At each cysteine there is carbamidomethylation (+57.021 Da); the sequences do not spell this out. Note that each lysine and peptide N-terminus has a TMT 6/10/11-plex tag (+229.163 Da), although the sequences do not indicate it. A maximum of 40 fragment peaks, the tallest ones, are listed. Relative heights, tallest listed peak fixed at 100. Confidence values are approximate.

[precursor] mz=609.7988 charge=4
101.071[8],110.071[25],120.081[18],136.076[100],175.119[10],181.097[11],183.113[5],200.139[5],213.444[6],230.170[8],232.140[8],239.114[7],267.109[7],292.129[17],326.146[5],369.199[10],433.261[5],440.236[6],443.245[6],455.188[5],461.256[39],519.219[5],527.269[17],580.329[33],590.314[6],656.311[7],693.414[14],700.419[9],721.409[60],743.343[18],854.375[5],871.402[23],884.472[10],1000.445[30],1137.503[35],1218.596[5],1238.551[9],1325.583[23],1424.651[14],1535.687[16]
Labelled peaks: 101.07 Imm-Q | 110.07 Imm-H | 120.08 Imm-F | 136.08 Imm-Y | 175.12 y1 | 230.17 intact tag | 232.14 y2 | 239.11 int TH | 267.11 int HE | 292.13 int YQ | 326.15 int STH | 369.20 y3 | 433.26 a3 | 440.24 y4 | 443.25 b3-H2O | 455.19 int STHE | 461.26 b3 | 527.27 y5 | 590.31 b4-H2O | 656.31 y6 | 693.41 a5 | 721.41 b5 | 743.34 y7 | 854.38 y8-NH3 | 871.40 y8 | 884.47 b6 | 1000.45 y9 | 1137.50 y10 | 1218.60 precursor^2 | 1238.55 y11 | 1325.58 y12 | 1424.65 y13 | 1535.69 y14-NH3
Candidate: SGSFIYQVSTHEQSESAHGR
Estimated confidence: 0.50
Other possibilities: SGSFLYQVSTHEQSESAHGR (0.50)
Leucine and isoleucine cannot be told apart here.

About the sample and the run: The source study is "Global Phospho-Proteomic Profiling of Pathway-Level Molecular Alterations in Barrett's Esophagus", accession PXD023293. The sample analysed here came from Homo sapiens. Experimental condition: material: esophageal biopsy; multiplexed: Barrett's esophagus, paired adjacent normal and non-Barrett's control biopsies. Enzyme: trypsin. Data acquired on Q Exactive HF-X. Fragments with a clear isotope pattern were recalculated as singly charged ions.